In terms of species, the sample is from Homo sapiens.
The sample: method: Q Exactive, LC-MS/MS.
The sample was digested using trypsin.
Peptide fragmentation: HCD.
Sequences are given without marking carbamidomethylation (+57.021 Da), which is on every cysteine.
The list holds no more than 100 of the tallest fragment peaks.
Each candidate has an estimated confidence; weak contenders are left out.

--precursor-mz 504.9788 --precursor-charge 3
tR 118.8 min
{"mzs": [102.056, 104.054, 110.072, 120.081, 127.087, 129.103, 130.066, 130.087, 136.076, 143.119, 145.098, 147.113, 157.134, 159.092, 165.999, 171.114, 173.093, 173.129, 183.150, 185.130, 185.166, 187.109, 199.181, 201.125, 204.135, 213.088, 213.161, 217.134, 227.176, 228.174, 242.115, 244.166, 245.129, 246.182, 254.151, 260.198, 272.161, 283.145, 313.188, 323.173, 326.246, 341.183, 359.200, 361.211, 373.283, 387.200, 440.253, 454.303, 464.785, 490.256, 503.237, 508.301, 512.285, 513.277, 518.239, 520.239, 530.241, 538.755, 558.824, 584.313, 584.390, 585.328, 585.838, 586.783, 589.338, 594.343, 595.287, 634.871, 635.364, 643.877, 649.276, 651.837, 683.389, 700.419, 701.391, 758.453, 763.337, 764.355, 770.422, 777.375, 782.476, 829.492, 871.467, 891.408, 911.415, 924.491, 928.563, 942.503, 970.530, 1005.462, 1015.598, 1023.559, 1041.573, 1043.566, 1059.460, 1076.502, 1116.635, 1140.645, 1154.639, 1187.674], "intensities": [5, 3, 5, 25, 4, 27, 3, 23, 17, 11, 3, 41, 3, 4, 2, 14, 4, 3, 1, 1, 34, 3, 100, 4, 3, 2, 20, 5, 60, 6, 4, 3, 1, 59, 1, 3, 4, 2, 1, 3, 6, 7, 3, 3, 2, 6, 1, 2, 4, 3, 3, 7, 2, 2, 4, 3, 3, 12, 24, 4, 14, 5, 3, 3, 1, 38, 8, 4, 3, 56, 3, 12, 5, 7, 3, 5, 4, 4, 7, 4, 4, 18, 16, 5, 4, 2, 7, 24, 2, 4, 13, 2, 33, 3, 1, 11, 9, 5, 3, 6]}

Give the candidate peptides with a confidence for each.
LLVATSVAARGLDVK
Match confidence: firm

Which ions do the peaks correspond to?
y1 147.113, y2 246.182, y3 361.211, y7 758.453, y8 829.492, y9 928.563, y9++ 464.785, y10 1015.598, y10++ 508.301, y11 1116.635, y11++ 558.824, y12 1187.674, y12++ 594.343, y13++ 643.877, y14++ 700.419, b2 227.176, b3 326.246, y1-H2O 129.103, y1-NH3 130.087, y2-H2O 228.174, y13-H2O++ 634.871, y13-NH3++ 635.364, a2 199.181, int VA-CO 143.119, int AT-CO 145.098, int VA 171.114, int AT 173.093, int LV-CO 185.166, int SV 187.109, int LV 213.161, int VAT-H2O 254.151, int VAT 272.161

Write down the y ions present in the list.
y1, y2, y3, y7, y8, y9, y10, y11, y12, y13 and y14.